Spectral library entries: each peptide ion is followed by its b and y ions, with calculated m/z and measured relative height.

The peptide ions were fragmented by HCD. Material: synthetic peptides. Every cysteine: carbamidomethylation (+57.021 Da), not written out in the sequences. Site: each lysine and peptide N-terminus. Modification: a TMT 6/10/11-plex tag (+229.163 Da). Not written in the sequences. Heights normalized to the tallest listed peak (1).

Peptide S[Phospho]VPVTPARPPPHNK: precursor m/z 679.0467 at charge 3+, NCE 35
314.192:0.030 = y3++
362.719:0.050 = y4++
376.276:0.160 = y1
397.169:0.280 = b1
411.245:0.160 = y5++
459.772:0.260 = y6++
490.319:0.110 = y2
496.237:0.050 = b2
537.822:0.020 = y7++
559.302:0.160 = b8++
607.828:0.010 = b9++
621.867:0.180 = y9++
627.378:0.070 = y3
672.391:0.120 = y10++
721.925:0.050 = y11++
724.430:0.160 = y4
770.451:1.000 = y12++
793.406:0.020 = b5
819.986:0.210 = y13++
821.483:0.130 = y5
918.536:0.340 = y6
1242.727:0.030 = y9

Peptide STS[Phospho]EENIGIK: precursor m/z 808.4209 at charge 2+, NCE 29
317.202:0.320 = b1
376.276:1.000 = y1
418.250:0.260 = b2
489.360:0.200 = y2
546.381:0.830 = y3
659.465:0.230 = y4
773.508:0.310 = y5
843.333:0.090 = b5
902.551:0.200 = y6
957.376:0.090 = b6
1031.593:0.240 = y7
1070.460:0.090 = b7
1127.482:0.040 = b8
1240.566:0.050 = b9

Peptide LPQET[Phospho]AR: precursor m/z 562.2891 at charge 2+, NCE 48
175.119:0.860 = y1
246.156:0.390 = y2
343.254:1.000 = b1
440.307:0.080 = b2
568.366:0.220 = b3
697.408:0.070 = b4

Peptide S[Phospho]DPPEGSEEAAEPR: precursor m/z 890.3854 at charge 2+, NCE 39
175.119:0.230 = y1
272.172:1.000 = y2
397.169:0.100 = b1
401.214:0.030 = y3
512.195:0.320 = b2
543.289:0.190 = y5
634.791:0.090 = y12++
672.331:0.090 = y6
801.374:0.030 = y7
835.344:0.040 = b5
888.406:0.030 = y8
945.427:0.170 = y9
979.397:0.030 = b7
1074.470:0.080 = y10
1171.523:0.080 = y11
1268.575:0.990 = y12

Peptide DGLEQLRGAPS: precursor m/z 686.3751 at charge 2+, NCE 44
203.103:1.000 = y2
274.140:0.030 = y3
345.197:0.450 = b1
402.219:0.390 = b2
515.303:0.570 = b3
521.298:0.140 = b7++
549.809:0.050 = b8++
585.327:0.030 = b9++
600.346:0.050 = y6
644.345:0.650 = b4
728.405:0.110 = y7
772.404:0.500 = b5
885.488:0.100 = b6
970.532:0.020 = y9
1027.553:0.260 = y10

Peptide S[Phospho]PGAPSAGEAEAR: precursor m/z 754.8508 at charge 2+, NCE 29
175.119:0.070 = y1
246.156:0.270 = y2
375.199:0.010 = y3
397.169:1.000 = b1
444.215:0.020 = y9++
446.236:0.110 = y4
551.243:0.060 = b3
556.770:0.020 = y12++
622.280:0.350 = b4
632.300:0.040 = y6
703.337:0.040 = y7
887.422:0.390 = y9
958.459:0.060 = y10
1015.480:0.020 = y11
1063.466:0.040 = b9
1112.533:0.880 = y12
1134.503:0.020 = b10
1263.546:0.070 = b11
1334.583:0.020 = b12

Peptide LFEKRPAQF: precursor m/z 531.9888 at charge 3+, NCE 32
166.086:0.296 = y1
294.145:0.074 = y2
343.254:0.247 = b1
462.235:0.148 = y4
488.301:1.000 = y6++
488.815:0.580 = b4++
490.323:0.198 = b2
552.822:0.099 = y7++
566.866:0.284 = b5++
619.365:0.556 = b3
626.356:0.395 = y8++
650.911:0.099 = b7++
714.940:0.074 = b8++